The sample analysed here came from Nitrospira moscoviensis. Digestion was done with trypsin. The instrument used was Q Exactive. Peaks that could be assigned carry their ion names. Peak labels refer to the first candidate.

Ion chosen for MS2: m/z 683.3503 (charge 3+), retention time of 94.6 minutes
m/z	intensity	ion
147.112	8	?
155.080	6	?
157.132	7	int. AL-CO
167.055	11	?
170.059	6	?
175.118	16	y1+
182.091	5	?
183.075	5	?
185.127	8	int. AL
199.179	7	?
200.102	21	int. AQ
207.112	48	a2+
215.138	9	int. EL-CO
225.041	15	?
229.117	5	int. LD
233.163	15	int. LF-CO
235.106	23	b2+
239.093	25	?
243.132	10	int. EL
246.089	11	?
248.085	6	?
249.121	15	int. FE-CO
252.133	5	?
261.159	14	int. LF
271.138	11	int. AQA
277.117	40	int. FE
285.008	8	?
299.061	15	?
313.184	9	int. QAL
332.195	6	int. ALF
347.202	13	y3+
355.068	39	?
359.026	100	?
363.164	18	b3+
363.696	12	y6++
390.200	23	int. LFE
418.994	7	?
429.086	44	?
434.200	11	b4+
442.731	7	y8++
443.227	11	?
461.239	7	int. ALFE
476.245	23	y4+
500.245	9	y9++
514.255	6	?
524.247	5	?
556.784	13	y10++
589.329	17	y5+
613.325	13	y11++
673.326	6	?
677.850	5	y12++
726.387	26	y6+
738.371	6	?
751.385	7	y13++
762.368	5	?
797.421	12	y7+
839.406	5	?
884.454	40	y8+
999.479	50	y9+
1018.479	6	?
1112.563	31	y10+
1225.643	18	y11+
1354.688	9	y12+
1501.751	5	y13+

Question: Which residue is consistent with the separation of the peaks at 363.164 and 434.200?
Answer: Gap: 71.036 | Match: alanine (A) | Residue mass: 71.037

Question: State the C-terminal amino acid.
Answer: R, that is, arginine.

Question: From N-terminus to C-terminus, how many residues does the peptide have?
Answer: Residues: 18.

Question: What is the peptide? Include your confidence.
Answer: YAQALFELLDSAHIEATR
P(correct): 99%
Alternative assignments: none found